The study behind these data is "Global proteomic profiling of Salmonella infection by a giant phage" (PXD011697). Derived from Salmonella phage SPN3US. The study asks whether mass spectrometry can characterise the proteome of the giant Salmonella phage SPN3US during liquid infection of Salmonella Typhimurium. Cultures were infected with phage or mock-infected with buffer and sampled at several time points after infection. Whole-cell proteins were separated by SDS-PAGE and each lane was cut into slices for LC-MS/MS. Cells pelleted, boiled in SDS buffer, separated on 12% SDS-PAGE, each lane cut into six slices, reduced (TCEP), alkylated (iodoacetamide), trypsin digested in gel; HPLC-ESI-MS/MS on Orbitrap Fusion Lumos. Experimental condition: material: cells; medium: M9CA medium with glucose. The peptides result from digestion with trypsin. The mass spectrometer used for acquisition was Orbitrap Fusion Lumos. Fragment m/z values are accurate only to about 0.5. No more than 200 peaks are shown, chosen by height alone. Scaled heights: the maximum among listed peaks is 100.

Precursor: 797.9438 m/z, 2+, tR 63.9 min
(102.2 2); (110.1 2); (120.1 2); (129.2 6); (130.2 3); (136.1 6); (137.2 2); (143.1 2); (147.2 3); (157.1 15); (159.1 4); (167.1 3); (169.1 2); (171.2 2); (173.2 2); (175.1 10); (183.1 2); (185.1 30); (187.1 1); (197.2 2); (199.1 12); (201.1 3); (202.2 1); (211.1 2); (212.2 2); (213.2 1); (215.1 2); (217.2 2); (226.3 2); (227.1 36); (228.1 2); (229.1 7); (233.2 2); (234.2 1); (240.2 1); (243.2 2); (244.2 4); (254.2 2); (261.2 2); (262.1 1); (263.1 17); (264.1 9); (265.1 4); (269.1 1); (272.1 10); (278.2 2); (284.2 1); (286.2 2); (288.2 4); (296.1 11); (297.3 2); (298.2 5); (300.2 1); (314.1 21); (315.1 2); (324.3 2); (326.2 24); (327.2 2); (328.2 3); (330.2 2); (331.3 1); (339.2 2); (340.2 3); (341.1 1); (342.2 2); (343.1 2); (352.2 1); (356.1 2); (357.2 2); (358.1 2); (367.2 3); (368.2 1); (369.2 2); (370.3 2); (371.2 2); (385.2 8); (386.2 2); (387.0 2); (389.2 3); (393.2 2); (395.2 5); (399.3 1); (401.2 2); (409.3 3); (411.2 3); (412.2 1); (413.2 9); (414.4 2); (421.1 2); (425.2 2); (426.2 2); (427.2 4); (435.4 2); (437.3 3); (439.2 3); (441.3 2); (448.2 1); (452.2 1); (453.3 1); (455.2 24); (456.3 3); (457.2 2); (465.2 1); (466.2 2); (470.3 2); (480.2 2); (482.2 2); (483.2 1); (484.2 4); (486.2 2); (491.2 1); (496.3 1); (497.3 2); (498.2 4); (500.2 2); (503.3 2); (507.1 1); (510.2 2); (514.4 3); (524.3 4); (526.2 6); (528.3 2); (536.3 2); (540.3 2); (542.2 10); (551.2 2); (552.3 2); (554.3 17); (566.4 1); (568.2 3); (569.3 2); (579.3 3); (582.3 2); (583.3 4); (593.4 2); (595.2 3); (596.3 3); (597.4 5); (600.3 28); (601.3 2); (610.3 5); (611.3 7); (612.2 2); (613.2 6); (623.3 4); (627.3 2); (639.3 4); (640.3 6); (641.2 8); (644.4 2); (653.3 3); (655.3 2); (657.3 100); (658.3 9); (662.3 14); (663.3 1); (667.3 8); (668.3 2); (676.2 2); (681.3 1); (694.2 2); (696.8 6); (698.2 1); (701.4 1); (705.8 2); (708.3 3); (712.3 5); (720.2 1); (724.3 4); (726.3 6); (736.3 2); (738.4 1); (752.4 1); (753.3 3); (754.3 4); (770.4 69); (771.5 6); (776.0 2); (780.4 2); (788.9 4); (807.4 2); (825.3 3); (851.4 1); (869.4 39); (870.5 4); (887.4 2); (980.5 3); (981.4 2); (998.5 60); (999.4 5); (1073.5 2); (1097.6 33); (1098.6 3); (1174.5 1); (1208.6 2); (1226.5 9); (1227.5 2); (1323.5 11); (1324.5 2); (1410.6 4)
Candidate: IASPEVEVLGPNTIR, 99%
PTMs: none
Elemental formula: C70H119N19O23
Calculated monoisotopic mass: 1593.8726 Da
Error: +0.3 ppm
Matched intensity: 50%
Backbone bonds with an ion: 12 of 14
Protein: Uncharacterized protein (SPN3US_0008, G5DEA1)
Residues: 143-157
Organism: Salmonella phage
Observed mass: 1593.873 Da
Explained peaks:
157.1  a2 or y1-H2O
167.1  b2-H2O
175.1  y1
185.1  b2
244.2  a3
254.2  b3-H2O
272.1  b3
288.2  y2
369.2  b4
389.2  y3
480.2  b5-H2O
498.2  b5
579.3  b6-H2O
583.3  y5-NH3
597.4  b6
600.3  y5
601.3  y5 M+1
639.3  y6-H2O
640.3  y6-NH3
657.3  y6
658.3  y6 M+1
662.3  y12²⁺
708.3  b7-H2O
726.3  b7
753.3  y7-NH3
770.4  y7
771.5  y7 M+1
788.9  p-H2O²⁺
807.4  b8-H2O
825.3  b8
869.4  y8
870.5  y8 M+1
980.5  y9-H2O
981.4  y9-H2O M+1
998.5  y9
999.4  y9 M+1
1097.6  y10
1098.6  y10 M+1
1226.5  y11
1227.5  y11 M+1
1323.5  y12
1324.5  y12 M+1